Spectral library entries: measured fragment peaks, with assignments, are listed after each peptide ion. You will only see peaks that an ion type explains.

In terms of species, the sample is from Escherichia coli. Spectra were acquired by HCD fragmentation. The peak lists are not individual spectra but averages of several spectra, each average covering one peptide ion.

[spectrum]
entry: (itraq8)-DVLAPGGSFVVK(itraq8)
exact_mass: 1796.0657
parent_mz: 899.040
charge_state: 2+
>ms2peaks
MZ=305.212|INT=17.6 <tag ion>
MZ=420.239|INT=100.0 <b1+>
MZ=446.205|INT=4.9 <internal-PGGSF>
MZ=451.319|INT=48.4 <y1+>
MZ=491.313|INT=12.3 <a2+>
MZ=519.305|INT=45.6 <b2+>
MZ=545.275|INT=9.7 <internal-PGGSFV>
MZ=550.387|INT=17.9 <y2+>
MZ=604.398|INT=9.9 <a3+>
MZ=632.393|INT=58.3 <b3+>
MZ=649.456|INT=7.4 <y3+>
MZ=675.434|INT=6.1 <a4+>
MZ=703.431|INT=62.3 <b4+>
MZ=1001.549|INT=4.1 <b8+>
MZ=1094.656|INT=36.8 <y8+>
MZ=1148.623|INT=5.8 <b9+>
MZ=1165.689|INT=9.0 <y9+>
MZ=1247.686|INT=5.0 <b10+>
MZ=1278.776|INT=6.8 <y10+>
MZ=1346.753|INT=4.0 <b11+>
Assignment confidence: 0.99

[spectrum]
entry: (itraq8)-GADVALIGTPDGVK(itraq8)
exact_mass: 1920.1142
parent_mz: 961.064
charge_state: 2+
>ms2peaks
MZ=157.097|INT=4.4 <internal-GV>
MZ=270.109|INT=7.8 <internal-PDG>
MZ=305.210|INT=20.4 <tag ion>
MZ=362.231|INT=27.2 <b1+>
MZ=369.177|INT=5.7 <internal-PDGV>
MZ=405.274|INT=10.1 <a2+>
MZ=433.269|INT=21.2 <b2+>
MZ=451.317|INT=65.6 <y1+>
MZ=548.296|INT=100.0 <b3+>
MZ=550.385|INT=4.8 <y2+>
MZ=607.407|INT=51.3 <y3+>
MZ=619.378|INT=5.5 <a4+>
MZ=647.365|INT=44.3 <b4+>
MZ=690.406|INT=5.6 <a5+>
MZ=718.402|INT=82.7 <b5+>
MZ=803.491|INT=9.5 <a6+>
MZ=819.486|INT=44.8 <y5+>
MZ=831.487|INT=81.3 <b6+>
MZ=920.533|INT=5.5 <y6+>
MZ=952.056|INT=5.9 <parent-H2O++>
MZ=977.556|INT=31.3 <y7+>
MZ=1001.589|INT=14.6 <b8+>
MZ=1084.628|INT=11.8 <b9-H2O+>
MZ=1090.637|INT=13.0 <y8+>
MZ=1102.638|INT=17.1 <b9+>
MZ=1203.717|INT=5.9 <y9+>
MZ=1274.759|INT=8.3 <y10+>
MZ=1314.708|INT=9.8 <b11+>
MZ=1373.820|INT=6.0 <y11+>
MZ=1470.803|INT=4.8 <b13+>
Assignment confidence: 0.99

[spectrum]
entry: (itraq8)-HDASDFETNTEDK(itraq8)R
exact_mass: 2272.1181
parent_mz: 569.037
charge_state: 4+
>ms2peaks
MZ=102.056|INT=5.6 <imm(E)>
MZ=110.072|INT=100.0 <imm(H)>
MZ=158.094|INT=3.7 <y1-NH3+>
MZ=175.120|INT=25.3 <y1+>
MZ=221.639|INT=36.4 <b1++>
MZ=279.153|INT=68.1 <b2++>
MZ=304.213|INT=23.1 <y2++>
MZ=305.211|INT=22.3 <tag ion>
MZ=314.672|INT=13.1 <b3++>
MZ=406.696|INT=7.0 <b5-H2O++>
MZ=414.276|INT=3.7 <a1+>
MZ=415.701|INT=16.2 <b5++>
MZ=442.270|INT=8.8 <b1+>
MZ=533.796|INT=3.4 <y6++>
MZ=557.296|INT=4.4 <b2+>
MZ=584.317|INT=8.9 <y7++>
MZ=607.418|INT=8.1 <y2+>
MZ=648.842|INT=5.6 <y8++>
MZ=830.393|INT=4.8 <b5+>
MZ=952.539|INT=4.4 <y5+>
Assignment confidence: 0.99

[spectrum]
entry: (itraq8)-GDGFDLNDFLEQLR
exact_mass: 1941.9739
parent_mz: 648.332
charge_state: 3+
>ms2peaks
MZ=101.072|INT=11.1 <imm(Q)>
MZ=102.056|INT=6.4 <imm(E)>
MZ=158.093|INT=15.0 <y1-NH3+>
MZ=175.120|INT=43.1 <y1+>
MZ=201.125|INT=19.7 <internal-DL-CO>
MZ=229.119|INT=6.5 <internal-DL>
MZ=230.079|INT=13.5 <internal-ND>
MZ=235.109|INT=9.4 <internal-FD-CO>
MZ=243.135|INT=6.5 <internal-LE>
MZ=263.104|INT=10.2 <internal-FD>
MZ=271.178|INT=11.0 <y2-NH3+>
MZ=288.205|INT=13.5 <y2+>
MZ=305.211|INT=13.6 <tag ion>
MZ=343.162|INT=6.0 <internal-DLN>
MZ=362.233|INT=18.7 <b1+>
MZ=371.195|INT=6.8 <internal-LEQ>
MZ=377.148|INT=6.6 <internal-NDF>
MZ=399.239|INT=7.0 <y3-NH3+>
MZ=416.265|INT=26.5 <y3+>
MZ=477.261|INT=43.9 <b2+>
MZ=527.296|INT=7.2 <y4-H2O+>
MZ=534.283|INT=50.0 <b3+>
MZ=545.308|INT=60.1 <y4+>
MZ=653.359|INT=16.0 <a4+>
MZ=658.393|INT=54.0 <y5+>
MZ=681.353|INT=21.0 <b4+>
MZ=796.381|INT=100.0 <b5+>
MZ=805.463|INT=36.2 <y6+>
MZ=920.491|INT=25.2 <y7+>
MZ=1017.510|INT=8.4 <y8-NH3+>
MZ=1034.535|INT=23.0 <y8+>
MZ=1138.538|INT=13.9 <b8+>
Assignment confidence: 0.99